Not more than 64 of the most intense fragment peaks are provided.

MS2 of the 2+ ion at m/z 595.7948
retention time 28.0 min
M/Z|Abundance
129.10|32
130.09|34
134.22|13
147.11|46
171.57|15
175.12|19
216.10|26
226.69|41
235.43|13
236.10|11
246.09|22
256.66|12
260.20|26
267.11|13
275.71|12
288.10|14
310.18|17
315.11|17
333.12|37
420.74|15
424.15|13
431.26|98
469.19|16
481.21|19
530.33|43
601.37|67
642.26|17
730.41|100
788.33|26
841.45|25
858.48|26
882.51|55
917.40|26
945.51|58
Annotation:
m/z 147.11: y1+
m/z 260.20: y2+
m/z 431.26: y4+
m/z 530.33: y5+
m/z 601.37: y6+
m/z 730.41: y7+
m/z 858.48: y8+
m/z 945.51: y9+
m/z 246.09: b3+
m/z 333.12: b4+
m/z 129.10: y1-H2O+
m/z 130.09: y1-NH3+
m/z 841.45: y8-NH3+
m/z 420.74: y8-H2O++
m/z 315.11: b4-H2O+
m/z 216.10: SQ internal
Shortlist:
1) GGMSQEAVGNIK, 0.99
PTMs: none
Molecular formula: C48H83N15O18S
Theoretical neutral mass: 1189.5761 Da
Precursor error: -0.9 ppm
Intensity explained: 66%
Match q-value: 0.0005
Residues the ladder does not order: G1-M3, G9-N10

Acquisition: The sample material stems from Homo sapiens. Sample details: strain: HEK293T; material: nuclear extract; extract: pull-down with biotinylated G4-containing core promoter DNA; treatment: vehicle (DMSO). Digestion enzyme: trypsin. These are HCD spectra acquired on Orbitrap Exploris 480.